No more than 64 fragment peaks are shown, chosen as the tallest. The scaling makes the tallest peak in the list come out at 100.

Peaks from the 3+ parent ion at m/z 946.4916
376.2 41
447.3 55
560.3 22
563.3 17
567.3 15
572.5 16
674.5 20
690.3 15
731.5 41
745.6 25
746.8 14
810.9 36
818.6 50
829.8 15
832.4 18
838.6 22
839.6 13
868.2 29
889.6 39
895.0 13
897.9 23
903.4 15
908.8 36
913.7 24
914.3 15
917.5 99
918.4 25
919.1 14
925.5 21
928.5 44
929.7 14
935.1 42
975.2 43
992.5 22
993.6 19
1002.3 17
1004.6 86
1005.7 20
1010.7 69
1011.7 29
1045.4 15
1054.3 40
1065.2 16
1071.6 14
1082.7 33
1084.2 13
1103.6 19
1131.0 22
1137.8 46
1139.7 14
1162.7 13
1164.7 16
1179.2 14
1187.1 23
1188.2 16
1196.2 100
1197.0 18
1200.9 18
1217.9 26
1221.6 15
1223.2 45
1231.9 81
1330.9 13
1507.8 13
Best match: RPDVVENQPDAASQLNVDASGNLAK(tmt) (99%)
Calculated mass: 2836.4518 Da | Precursor neutral mass: 2836.453 Da | Order not fixed by the main ion series: R1-V5, N7-A11, A12-S13
Fragment annotation:
- 1196.2: b23^2
- 917.5: b17^2
- 1004.6: y8
- 1231.9: b24^2
- 1010.7: b19^2
- 447.3: y2
- 818.6: y6
- 975.2: b18^2
- 731.5: y5
- 376.2: y1
- 1054.3: b20^2
- 889.6: y7
- 810.9: b15^2
- 1082.7: b21^2
- 868.2: b16^2
- 1217.9: y10
- 745.6: b14-H2O^2
- 1187.1: b23-H2O^2
- 1005.7: y8 M+1
- 674.5: y4
- 1103.6: y9
- 1221.6: b11
- 567.3: b5
- 690.3: b13^2
- 1139.7: b22^2
- 1071.6: y19^2
- 1507.8: b14
- 1330.9: y11

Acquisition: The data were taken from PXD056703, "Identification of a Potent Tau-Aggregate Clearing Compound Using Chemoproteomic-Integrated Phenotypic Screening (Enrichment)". The sample originates from Homo sapiens. Chemoproteomic target identification for a tau-aggregate clearing compound: SH-SY5Y cells were treated with photoaffinity/alkyne probe compounds with or without excess competitor compound, and probe-labelled proteins were enriched and quantified by TMT multiplexing. The study aims to find the protein targets (e.g. ER thioredoxin-domain proteins) that mediate tau aggregate clearance. Experimental condition: strain: SH-SY5Y; material: cell lysate; extract: streptavidin enrichment of probe-labelled proteins. Peptides were generated by digestion with trypsin. Acquired on Orbitrap Fusion Lumos with CID. Expect fragment mass errors of up to 0.5 m/z.